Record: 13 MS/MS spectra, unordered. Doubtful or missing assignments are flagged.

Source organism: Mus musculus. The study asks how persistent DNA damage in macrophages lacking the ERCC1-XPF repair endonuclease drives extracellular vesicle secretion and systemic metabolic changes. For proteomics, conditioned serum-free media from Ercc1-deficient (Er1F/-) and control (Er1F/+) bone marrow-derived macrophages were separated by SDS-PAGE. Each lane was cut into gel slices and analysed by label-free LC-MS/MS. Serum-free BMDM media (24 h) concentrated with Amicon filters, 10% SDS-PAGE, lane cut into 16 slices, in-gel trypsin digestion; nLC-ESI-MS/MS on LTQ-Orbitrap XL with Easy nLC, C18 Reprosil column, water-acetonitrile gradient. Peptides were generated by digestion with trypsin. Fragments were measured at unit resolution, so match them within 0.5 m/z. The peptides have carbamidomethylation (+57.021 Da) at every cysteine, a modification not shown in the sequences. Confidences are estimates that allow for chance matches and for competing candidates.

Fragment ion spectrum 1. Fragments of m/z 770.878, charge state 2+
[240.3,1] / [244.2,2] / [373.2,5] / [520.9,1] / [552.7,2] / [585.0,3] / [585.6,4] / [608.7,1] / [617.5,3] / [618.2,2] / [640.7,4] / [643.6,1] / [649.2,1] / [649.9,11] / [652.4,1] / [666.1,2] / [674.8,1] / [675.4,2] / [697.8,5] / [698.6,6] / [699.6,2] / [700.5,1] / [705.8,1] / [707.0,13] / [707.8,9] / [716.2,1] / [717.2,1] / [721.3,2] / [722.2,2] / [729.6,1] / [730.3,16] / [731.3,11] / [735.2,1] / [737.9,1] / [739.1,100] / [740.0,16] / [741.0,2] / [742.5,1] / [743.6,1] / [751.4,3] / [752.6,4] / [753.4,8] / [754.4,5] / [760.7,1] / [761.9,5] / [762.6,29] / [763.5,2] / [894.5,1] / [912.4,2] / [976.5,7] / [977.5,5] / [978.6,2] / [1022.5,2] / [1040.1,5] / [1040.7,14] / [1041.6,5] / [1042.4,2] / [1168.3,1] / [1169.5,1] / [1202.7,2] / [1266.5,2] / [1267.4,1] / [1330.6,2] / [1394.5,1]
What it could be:
1. NEEKPVQM[Oxidation]M[Oxidation]FKK (confidence 99%)
Backbone bonds with an ion: 2 of 11
Peak annotations: 1040.7: y8, 585.0: y9(2+), 373.2: b3, 698.6: y5-H2O, 640.7: y10-H2O(2+), 761.9: precursor-H2O(2+), 699.6: y5-H2O+i, 1041.6: y8+i

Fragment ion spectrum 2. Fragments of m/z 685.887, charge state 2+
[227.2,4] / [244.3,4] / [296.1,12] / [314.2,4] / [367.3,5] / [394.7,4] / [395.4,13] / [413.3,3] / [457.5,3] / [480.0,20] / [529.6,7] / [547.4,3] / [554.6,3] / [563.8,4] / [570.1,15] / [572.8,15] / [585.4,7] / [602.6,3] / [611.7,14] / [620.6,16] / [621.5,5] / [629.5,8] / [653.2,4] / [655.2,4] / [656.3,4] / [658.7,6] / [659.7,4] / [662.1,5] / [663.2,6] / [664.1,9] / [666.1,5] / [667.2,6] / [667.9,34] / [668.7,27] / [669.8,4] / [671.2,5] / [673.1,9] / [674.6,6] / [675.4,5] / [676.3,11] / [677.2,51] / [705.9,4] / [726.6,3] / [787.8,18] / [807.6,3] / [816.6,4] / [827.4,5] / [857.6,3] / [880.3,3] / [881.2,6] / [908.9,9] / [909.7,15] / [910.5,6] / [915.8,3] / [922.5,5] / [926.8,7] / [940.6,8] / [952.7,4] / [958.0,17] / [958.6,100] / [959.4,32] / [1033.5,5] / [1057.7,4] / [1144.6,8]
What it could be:
1. LLSVPFEKHSTL (confidence 99%)
Backbone bonds with an ion: 5 of 11
Peak annotations: 585.4: y5, 958.6: y8, 480.0: y8(2+), 1057.7: y9, 1144.6: y10, 572.8: y10(2+), 227.2: b2, 314.2: b3, 413.3: b4, 570.1: b10(2+), 940.6: y8-H2O, 296.1: b3-H2O, 395.4: b4-H2O, 620.6: b11(2+) or y11-H2O(2+), 677.2: precursor-H2O(2+)

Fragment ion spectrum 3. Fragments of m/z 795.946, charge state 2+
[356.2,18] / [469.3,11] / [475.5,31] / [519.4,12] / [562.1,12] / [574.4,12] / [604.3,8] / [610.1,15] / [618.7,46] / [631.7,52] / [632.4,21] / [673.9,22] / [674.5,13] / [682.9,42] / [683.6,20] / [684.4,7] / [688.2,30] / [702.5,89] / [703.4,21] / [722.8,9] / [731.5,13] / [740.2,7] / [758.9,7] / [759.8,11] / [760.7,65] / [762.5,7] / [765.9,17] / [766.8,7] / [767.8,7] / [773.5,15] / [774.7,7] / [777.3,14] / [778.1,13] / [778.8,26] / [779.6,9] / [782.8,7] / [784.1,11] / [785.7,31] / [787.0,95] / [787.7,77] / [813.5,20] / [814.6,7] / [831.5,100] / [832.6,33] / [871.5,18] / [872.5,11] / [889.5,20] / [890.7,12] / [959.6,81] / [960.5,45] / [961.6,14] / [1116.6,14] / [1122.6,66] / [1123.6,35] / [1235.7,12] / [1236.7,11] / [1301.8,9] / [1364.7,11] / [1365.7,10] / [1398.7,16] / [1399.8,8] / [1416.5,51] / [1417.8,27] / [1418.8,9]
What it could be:
1. LIELYKEAGVGKDR (confidence 99%)
Backbone bonds with an ion: 10 of 13
Peak annotations: 475.5: y4, 574.4: y5, 631.7: y6, 702.5: y7, 831.5: y8, 959.6: y9, 1122.6: y10, 562.1: y10(2+), 1235.7: y11, 618.7: y11(2+), 1364.7: y12, 682.9: y12(2+), 356.2: b3, 469.3: b4, 760.7: b6, 889.5: b7, 1116.6: b10, 1301.8: b12, 813.5: y8-H2O, 871.5: b7-H2O, 1398.7: b13-H2O, 604.3: a5, 787.0: precursor-H2O(2+), 703.4: y7+i, 832.6: y8+i, 1123.6: y10+i, 1236.7: y11+i, 1365.7: y12+i

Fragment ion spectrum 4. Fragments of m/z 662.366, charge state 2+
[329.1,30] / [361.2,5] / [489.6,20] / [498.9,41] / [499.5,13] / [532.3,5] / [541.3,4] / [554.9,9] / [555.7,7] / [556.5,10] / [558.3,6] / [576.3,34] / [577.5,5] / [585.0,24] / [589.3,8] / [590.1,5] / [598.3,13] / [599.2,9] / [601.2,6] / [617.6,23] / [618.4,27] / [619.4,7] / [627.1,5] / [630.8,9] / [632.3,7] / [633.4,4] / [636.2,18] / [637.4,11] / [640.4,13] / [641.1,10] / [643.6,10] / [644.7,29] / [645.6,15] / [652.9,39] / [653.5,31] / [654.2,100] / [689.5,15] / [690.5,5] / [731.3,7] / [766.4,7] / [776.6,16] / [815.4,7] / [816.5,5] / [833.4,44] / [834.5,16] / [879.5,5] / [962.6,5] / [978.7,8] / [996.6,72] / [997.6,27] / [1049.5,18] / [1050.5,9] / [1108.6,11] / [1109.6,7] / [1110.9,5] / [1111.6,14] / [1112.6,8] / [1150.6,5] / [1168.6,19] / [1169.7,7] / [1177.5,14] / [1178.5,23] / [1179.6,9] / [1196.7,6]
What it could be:
1. SQGTALEKYAKK (confidence 99%)
Backbone bonds with an ion: 7 of 11
Peak annotations: 766.4: y6, 879.5: y7, 1108.6: y10, 554.9: y10(2+), 558.3: b6, 815.4: b8, 978.7: b9, 1049.5: b10, 1177.5: b11, 329.1: y3-NH3, 541.3: b6-NH3, 652.9: precursor-H2O(2+), 654.2: precursor-NH3(2+), 1050.5: b10+i, 1109.6: y10+i

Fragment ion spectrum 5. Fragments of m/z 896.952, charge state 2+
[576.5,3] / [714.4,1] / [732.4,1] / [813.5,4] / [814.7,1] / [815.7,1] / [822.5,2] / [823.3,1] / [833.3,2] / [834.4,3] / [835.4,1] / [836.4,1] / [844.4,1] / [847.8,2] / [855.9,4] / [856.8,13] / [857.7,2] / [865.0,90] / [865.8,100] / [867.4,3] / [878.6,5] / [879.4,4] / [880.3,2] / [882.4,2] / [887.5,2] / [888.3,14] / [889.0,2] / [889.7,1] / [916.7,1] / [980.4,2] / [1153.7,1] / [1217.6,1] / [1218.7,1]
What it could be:
1. KALSRQEM[Oxidation]QEVQSSR (confidence 60%)
2. another sequence or form (confidence 40%)
Peak annotations: 576.5: y5, 813.5: b7, 888.3: precursor-H2O(2+), 814.7: b7+i

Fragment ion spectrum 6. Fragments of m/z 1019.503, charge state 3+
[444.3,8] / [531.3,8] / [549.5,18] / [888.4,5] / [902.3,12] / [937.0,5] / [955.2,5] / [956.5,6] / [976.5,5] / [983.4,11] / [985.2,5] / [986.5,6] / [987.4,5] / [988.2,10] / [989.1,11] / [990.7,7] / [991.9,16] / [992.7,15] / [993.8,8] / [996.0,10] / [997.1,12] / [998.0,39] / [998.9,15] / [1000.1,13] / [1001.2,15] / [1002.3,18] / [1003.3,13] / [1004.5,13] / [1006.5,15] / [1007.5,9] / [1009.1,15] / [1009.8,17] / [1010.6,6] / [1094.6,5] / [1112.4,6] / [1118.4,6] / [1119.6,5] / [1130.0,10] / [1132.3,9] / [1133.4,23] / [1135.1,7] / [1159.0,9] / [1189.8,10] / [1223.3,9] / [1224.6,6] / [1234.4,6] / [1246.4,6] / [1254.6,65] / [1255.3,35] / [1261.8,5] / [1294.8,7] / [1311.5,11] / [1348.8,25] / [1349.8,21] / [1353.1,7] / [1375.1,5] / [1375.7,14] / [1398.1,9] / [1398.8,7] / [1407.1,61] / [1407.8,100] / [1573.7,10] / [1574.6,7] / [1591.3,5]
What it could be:
1. SGYKIPELSQSLDYIQVM[Oxidation]TYDLHDPK (confidence 90%)
Backbone bonds with an ion: 9 of 25
Peak annotations: 444.3: y7(2+), 1234.4: y10, 1254.6: y21(2+), 1311.5: y22(2+), 1375.1: y23(2+), 990.7: y25(3+), 549.5: b5, 888.4: b8, 1224.6: b21(2+), 1407.1: b24(2+), 531.3: b5-H2O, 1398.1: b24-H2O(2+)

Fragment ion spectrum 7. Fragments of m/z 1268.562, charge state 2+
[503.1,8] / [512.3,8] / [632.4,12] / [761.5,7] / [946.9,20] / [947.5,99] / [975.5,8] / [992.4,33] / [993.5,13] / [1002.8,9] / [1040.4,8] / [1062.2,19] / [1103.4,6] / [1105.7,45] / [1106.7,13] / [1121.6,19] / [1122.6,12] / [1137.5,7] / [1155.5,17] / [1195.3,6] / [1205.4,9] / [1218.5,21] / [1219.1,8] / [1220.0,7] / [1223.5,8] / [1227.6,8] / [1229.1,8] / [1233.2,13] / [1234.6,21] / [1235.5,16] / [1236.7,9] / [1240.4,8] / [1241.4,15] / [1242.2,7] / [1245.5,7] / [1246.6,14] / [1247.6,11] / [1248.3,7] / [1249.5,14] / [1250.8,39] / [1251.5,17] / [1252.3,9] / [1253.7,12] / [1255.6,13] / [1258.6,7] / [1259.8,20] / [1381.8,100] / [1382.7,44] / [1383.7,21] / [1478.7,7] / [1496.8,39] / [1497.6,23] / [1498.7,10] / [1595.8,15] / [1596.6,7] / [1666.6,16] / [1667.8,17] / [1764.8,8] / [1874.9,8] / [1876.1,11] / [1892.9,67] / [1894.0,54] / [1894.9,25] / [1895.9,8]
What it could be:
1. YYSTEPEAVDFLECAEEAREK (confidence 99%)
Backbone bonds with an ion: 13 of 20
Peak annotations: 503.1: y4, 632.4: y5, 761.5: y6, 992.4: y8, 1121.6: y9, 1234.6: y10, 1381.8: y11, 1496.8: y12, 1595.8: y13, 1666.6: y14, 1892.9: y16, 946.9: y16(2+), 1062.2: y18(2+), 1105.7: y19(2+), 1040.4: b9, 1155.5: b10, 975.5: y8-NH3, 1103.4: y9-H2O, 1478.7: y12-H2O, 1874.9: y16-H2O, 1137.5: b10-H2O, 1259.8: precursor-H2O(2+), 993.5: y8+i, 1122.6: y9+i, 1235.5: y10+i, 1382.7: y11+i, 1497.6: y12+i, 1596.6: y13+i, 1667.8: y14+i, 1894.0: y16+i

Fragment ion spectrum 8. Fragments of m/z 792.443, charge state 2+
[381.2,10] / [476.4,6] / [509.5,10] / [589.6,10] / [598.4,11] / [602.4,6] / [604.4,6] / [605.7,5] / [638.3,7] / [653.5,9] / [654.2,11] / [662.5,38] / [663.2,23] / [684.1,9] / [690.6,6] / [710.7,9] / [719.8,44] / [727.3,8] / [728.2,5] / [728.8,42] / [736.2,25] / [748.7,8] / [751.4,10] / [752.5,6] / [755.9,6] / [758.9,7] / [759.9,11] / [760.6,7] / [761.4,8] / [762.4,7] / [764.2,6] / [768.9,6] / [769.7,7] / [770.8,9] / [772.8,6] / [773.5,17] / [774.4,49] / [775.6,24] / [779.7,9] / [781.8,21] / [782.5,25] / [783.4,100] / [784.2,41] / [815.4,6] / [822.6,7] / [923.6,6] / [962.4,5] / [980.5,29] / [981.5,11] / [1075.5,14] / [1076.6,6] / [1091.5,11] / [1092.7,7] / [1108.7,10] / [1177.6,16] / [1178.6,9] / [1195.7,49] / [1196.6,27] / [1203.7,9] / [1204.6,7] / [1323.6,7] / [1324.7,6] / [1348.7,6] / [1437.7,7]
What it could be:
1. IFKSQGTALEKYAK (confidence 99%)
Backbone bonds with an ion: 13 of 13
Peak annotations: 381.2: y3, 638.3: y5, 751.4: y6, 822.6: y7, 923.6: y8, 980.5: y9, 1108.7: y10, 1195.7: y11, 598.4: y11(2+), 1323.6: y12, 662.5: y12(2+), 736.2: y13(2+), 476.4: b4, 604.4: b5, 1075.5: b10, 1203.7: b11, 684.1: b12(2+), 1437.7: b13, 719.8: b13(2+), 962.4: y9-H2O, 1091.5: y10-NH3, 1177.6: y11-H2O, 653.5: y12-H2O(2+), 815.4: b8-H2O, 1348.7: b12-H2O, 783.4: precursor-H2O(2+), 752.5: y6+i, 981.5: y9+i, 1076.6: b10+i, 1178.6: y11-H2O+i, 1196.6: y11+i, 1204.6: b11+i, 1324.7: y12+i

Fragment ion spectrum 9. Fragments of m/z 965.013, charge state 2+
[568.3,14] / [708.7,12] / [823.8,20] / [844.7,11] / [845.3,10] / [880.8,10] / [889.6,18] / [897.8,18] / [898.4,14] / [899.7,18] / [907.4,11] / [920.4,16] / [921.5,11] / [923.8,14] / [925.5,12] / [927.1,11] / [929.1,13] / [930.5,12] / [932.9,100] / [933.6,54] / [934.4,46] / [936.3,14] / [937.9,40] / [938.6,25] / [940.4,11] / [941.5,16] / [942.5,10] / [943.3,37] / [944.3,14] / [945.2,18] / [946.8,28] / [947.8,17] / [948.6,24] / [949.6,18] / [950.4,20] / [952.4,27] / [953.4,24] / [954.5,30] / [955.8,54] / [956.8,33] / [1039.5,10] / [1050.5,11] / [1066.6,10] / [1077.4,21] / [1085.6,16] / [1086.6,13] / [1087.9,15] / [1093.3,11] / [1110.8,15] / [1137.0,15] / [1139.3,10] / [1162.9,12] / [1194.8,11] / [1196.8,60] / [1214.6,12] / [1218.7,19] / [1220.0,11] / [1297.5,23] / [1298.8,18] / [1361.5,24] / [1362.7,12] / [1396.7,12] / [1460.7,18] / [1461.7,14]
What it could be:
1. LGIGKVM[Oxidation]EETFSYLLGR (confidence 90%)
Backbone bonds with an ion: 4 of 16
Peak annotations: 1085.6: y9, 1214.6: y10, 1361.5: y11, 1460.7: y12, 568.3: b6, 844.7: b8, 955.8: precursor-H2O(2+), 1086.6: y9+i, 1461.7: y12+i

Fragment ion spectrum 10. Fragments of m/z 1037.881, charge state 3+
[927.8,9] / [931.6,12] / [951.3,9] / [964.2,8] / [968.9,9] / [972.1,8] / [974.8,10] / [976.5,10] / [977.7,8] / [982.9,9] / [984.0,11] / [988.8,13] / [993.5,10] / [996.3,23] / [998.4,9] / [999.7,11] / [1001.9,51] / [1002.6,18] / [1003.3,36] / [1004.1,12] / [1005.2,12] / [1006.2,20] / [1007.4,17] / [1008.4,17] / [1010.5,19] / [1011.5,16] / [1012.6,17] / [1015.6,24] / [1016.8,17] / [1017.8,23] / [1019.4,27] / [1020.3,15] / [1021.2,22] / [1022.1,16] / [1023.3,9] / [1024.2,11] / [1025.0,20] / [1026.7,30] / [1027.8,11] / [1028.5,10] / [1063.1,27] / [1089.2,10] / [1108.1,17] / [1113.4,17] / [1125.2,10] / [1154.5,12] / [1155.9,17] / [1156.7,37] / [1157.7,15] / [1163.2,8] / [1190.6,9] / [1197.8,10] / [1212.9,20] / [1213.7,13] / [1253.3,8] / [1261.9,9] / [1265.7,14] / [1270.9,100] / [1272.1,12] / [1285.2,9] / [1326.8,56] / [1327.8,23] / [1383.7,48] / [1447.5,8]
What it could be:
1. M[Oxidation]AQLLDLSVDESEAFLSNLVVNKTIFAK (confidence 90%)
Backbone bonds with an ion: 4 of 27
Peak annotations: 1063.1: y19(2+), 1212.9: y22(2+), 1326.8: y24(2+), 1383.7: y25(2+), 1447.5: y26(2+) or b13

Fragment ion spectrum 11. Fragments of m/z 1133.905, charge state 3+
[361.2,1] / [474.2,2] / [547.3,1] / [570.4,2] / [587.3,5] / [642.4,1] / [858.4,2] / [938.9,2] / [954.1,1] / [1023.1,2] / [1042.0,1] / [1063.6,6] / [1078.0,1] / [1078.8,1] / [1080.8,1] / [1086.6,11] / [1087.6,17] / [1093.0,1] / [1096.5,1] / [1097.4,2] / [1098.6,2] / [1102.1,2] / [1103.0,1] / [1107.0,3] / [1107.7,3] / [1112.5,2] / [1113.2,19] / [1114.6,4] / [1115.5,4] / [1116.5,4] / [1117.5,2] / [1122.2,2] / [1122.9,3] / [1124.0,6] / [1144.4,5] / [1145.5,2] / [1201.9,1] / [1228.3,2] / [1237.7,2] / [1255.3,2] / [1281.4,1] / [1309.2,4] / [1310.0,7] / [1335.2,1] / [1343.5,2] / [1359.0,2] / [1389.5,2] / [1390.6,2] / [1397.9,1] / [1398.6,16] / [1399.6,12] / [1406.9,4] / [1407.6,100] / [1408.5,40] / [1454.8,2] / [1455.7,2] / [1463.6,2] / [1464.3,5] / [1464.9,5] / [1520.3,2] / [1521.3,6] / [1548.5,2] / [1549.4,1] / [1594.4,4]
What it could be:
1. NVM[Oxidation]LLPVGSADDGAHSQNEKLNRLNYIEGTK (confidence 90%)
Backbone bonds with an ion: 6 of 30
Peak annotations: 1086.6: y19(2+), 1144.4: y20(2+), 1309.2: y24(2+), 1407.6: y26(2+), 1463.6: y27(2+), 474.2: b4, 587.3: b5, 1113.2: b11, 1548.5: b28(2+), 570.4: b5-NH3, 1398.6: y26-H2O(2+) or y26-NH3(2+)

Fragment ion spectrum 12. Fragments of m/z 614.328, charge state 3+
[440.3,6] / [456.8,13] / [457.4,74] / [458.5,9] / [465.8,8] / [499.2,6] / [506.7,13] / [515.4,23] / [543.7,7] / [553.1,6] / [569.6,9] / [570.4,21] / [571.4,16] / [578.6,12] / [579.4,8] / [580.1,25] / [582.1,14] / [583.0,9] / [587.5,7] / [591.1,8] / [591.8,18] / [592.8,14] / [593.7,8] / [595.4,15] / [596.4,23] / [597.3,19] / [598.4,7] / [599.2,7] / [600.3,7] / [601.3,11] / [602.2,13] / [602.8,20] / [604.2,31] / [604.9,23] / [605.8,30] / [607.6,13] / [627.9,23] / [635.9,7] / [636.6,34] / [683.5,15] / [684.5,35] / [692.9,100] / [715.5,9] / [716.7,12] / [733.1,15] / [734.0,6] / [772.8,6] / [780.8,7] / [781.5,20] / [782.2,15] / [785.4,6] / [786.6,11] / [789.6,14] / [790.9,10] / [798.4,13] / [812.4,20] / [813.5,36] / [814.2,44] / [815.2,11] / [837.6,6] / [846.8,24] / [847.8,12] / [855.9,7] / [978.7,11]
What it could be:
1. [Gln->pyro-Glu]-QAVGPGGVHSGPVQIVNNK (confidence 99%)
Backbone bonds with an ion: 7 of 18
Peak annotations: 587.5: y5, 715.5: y6, 814.2: y7, 780.8: y16(2+), 465.8: b11(2+), 627.9: b14(2+), 684.5: b15(2+), 790.9: b17(2+), 815.2: y7+i

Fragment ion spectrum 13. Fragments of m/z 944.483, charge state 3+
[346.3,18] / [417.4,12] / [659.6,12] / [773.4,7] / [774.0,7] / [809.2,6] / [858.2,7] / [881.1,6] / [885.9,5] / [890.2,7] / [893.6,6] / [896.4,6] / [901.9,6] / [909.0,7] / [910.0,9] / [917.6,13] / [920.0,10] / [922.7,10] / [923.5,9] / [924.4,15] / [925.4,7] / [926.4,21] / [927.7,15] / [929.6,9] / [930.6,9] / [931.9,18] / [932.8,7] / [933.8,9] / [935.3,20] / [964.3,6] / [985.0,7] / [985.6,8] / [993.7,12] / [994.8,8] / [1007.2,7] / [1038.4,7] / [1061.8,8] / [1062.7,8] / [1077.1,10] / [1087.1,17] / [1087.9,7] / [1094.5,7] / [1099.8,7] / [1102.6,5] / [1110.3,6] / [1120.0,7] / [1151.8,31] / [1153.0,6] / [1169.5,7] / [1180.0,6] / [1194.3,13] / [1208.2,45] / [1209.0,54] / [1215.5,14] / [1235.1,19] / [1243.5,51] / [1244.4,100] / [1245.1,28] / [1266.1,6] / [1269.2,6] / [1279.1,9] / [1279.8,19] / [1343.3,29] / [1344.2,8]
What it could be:
1. HVLVEYPM[Oxidation]ALSFAAAQELWELAAQK (confidence 99%)
Backbone bonds with an ion: 9 of 24
Peak annotations: 346.3: y3, 417.4: y4, 659.6: y6, 924.4: y17(2+), 985.6: b8, 1169.5: b10, 809.2: b15(2+), 1087.1: b19(2+), 1151.8: b20(2+), 1208.2: b21(2+), 1243.5: b22(2+), 1279.1: b23(2+), 1343.3: b24(2+)